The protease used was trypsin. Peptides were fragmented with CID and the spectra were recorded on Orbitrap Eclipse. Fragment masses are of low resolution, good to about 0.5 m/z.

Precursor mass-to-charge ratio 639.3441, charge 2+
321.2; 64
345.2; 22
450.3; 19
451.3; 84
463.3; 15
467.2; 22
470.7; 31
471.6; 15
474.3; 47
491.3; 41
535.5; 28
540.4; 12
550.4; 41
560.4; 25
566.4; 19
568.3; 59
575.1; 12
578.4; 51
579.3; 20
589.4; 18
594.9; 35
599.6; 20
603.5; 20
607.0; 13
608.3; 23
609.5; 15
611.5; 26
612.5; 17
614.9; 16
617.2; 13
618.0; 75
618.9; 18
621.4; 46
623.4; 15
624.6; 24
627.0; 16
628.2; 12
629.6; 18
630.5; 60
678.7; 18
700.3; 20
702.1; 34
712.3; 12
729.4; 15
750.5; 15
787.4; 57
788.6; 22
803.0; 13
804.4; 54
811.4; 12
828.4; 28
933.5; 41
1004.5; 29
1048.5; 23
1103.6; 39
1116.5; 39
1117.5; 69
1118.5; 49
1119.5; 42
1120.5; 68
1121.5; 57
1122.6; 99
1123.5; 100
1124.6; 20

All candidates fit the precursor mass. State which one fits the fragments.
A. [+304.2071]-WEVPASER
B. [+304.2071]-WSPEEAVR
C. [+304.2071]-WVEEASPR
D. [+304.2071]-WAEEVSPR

[+304.2071]-WSPEEAVR, choice B. A count of matched b and y ions gives 3 for A, 11 for B, 3 for C and 3 for D.

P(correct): 0.99
Peak labels:
345.2 y3
463.3 a1
474.3 y4
491.3 b1
550.4 a2
560.4 b2-H2O
578.4 b2
579.3 b2 isotope
603.5 y5
630.5 parent-H2O++
700.3 y6
787.4 y7
804.4 b4
933.5 b5
1004.5 b6
1103.6 b7